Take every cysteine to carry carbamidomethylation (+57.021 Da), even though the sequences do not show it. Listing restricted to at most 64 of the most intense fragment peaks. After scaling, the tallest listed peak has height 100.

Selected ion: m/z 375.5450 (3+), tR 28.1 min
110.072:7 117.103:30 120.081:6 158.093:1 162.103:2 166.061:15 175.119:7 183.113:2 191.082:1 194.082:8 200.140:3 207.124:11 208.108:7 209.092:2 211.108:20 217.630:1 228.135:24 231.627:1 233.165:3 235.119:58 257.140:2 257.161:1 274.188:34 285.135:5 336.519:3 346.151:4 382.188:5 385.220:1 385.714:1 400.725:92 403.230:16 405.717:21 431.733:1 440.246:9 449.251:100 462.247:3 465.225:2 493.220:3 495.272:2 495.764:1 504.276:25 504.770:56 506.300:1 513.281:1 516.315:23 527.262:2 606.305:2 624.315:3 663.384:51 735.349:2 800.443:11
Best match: VQPHFIEVR (confidence 99%)
Modifications: none | Chemical formula: C52H81N15O13 | Calculated monoisotopic mass: 1123.6138 Da | Mass error: -0.6 ppm | Intensity explained: 84% | Bonds covered: 8 of 8
Marked peaks:
H immonium: 110.07
F immonium: 120.08
y1-NH3: 158.09
y1: 175.12
a2: 200.14
int PH-CO: 207.12
b2-NH3: 211.11
b2: 228.14
b4²⁺: 231.63
int PH: 235.12
int HF-CO: 257.14
y2-NH3: 257.16
y2: 274.19
int HF: 285.14
int PHF: 382.19
y3-H2O: 385.22
y6²⁺: 400.73
y3: 403.23
y7-H2O²⁺: 440.25
y7²⁺: 449.25
b4: 462.25
int PHFI: 495.27
y8-H2O²⁺: 504.28
y8-NH3²⁺: 504.77
y8²⁺: 513.28
y4: 516.32
int HFIE: 527.26
int PHFIE: 624.32
y5: 663.38
y6: 800.44

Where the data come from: Conditions of this sample: run type: standard. Frag. method: HCD. Origin: chemical peptide synthesis.